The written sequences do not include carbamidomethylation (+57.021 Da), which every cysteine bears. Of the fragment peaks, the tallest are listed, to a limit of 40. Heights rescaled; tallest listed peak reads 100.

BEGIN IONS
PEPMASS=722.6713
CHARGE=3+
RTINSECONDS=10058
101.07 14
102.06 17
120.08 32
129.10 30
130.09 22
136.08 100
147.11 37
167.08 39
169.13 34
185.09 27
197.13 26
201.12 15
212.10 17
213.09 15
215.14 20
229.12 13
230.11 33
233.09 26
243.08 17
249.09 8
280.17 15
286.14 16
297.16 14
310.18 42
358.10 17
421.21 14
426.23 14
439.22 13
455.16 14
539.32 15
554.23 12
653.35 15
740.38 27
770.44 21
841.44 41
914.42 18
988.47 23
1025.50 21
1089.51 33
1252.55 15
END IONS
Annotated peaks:
- imm Q, 101.07
- a1, 102.06
- y1-18, 129.10
- y1-17, 130.09
- imm Y, 136.08
- y1, 147.11
- PV-28 internal, 169.13
- DP-28 internal, 185.09
- PV internal, 197.13
- VT internal, 201.12
- TQ-18 internal, 212.10
- DP internal, 213.09
- TL internal, 215.14
- TQ internal, 230.11
- a2, 233.09
- b2-18, 243.08
- TM[Oxidation] internal, 249.09
- y2, 310.18
- b3-18, 358.10
- y3-18, 421.21
- PVTQ internal, 426.23
- y3, 439.22
- b4-18, 455.16
- PVTQL internal, 539.32
- b5-18, 554.23
- y5, 653.35
- y6, 740.38
- y7, 841.44
- b8, 914.42
- y8, 988.47
- y9, 1089.51
- y10, 1252.55
Assignment: EMDPVTQLYTM[Oxidation]TSTLEYK (99%)
Modifications: oxidation on M11
Elemental formula: C94H148N20O34S2
Theoretical neutral mass: 2164.9908 Da
Precursor error: +0.6 ppm
Protein match: CD166 antigen (ALCAM, Q13740)
Protein positions: 191-208
Precursor neutral mass: 2164.992 Da

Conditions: The sample comes from Homo sapiens. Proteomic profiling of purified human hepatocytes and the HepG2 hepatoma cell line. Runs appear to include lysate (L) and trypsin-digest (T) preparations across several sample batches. Conditions of this sample: method: Q Exactive, LC-MS/MS. Proteolytic enzyme: trypsin. The spectra were recorded with HCD fragmentation.